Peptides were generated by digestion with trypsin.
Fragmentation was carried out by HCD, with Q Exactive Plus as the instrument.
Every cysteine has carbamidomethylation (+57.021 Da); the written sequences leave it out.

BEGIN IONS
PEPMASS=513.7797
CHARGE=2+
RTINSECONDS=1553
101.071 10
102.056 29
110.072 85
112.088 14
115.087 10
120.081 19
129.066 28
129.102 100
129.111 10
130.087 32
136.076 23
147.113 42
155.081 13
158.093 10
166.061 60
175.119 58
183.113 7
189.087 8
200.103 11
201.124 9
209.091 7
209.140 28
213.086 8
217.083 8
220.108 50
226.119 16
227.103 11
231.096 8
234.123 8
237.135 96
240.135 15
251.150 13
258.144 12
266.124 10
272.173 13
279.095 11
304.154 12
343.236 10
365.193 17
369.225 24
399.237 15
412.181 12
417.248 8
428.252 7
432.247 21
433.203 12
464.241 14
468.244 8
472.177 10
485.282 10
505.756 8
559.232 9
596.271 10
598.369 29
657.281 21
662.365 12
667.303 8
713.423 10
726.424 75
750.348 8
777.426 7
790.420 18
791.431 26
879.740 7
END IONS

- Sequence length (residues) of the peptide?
  It has 8 residues.

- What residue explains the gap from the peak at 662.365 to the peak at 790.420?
  Taking the difference yields 128.055, in agreement with glutamine (Q), residue mass 128.059.

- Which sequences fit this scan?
    VHQILNM(ox)R (prob. 0.98)

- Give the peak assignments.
  Imm-Q: 101.07
Imm-H: 110.07
Imm-R-NH3: 112.09
y1-NH3: 158.09
y1: 175.12
a2: 209.14
b2: 237.14
b3: 365.19
y7-CH4SO++: 432.25
y7++: 464.24
y4-CH4SO: 485.28
y5-CH4SO: 598.37
y5: 662.37
y6-CH4SO: 726.42
y6: 790.42

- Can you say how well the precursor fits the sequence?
  Expected m/z 513.7793; deviation +0.8 ppm.

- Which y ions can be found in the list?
  y1, y5, y6 and y7.

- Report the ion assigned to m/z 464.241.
  The peak at m/z 464.241 belongs to y7++, i.e. the last 7 residues (HQILNMR), charge 2+.